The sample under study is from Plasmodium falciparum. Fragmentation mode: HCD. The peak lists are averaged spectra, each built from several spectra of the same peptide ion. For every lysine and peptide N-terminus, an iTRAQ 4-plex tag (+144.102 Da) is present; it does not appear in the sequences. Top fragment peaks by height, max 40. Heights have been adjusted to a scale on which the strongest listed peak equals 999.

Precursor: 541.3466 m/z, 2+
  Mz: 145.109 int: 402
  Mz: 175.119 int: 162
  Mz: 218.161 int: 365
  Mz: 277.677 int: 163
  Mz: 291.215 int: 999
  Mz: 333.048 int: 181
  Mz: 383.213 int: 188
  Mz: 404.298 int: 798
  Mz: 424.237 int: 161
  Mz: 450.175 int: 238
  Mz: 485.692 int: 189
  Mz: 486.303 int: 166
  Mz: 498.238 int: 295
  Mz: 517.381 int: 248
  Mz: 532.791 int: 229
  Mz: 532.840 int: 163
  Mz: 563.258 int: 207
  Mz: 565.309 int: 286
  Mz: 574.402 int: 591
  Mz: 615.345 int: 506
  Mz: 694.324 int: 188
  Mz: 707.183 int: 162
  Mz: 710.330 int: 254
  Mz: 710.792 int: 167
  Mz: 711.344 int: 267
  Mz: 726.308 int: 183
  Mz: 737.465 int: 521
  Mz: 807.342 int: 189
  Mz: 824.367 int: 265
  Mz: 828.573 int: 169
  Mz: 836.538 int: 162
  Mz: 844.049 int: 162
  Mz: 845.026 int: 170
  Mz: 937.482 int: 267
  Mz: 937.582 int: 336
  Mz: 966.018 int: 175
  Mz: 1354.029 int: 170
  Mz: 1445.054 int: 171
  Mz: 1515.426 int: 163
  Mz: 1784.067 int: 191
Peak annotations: 291.215: y1 +K, 404.298: y2 +L, 517.381: y3 +L, 574.402: y4 +G, 737.465: y5 +Y, 836.538: y6 +V, 565.309: b4, 218.161: a1, 145.109: intact tag
Putative IDs:
- TVYGLLK (secure)
Modifications: only the fixed ones | Chemical formula: C46[13C]6H88N10[15N]2O12 | Explained intensity: 40%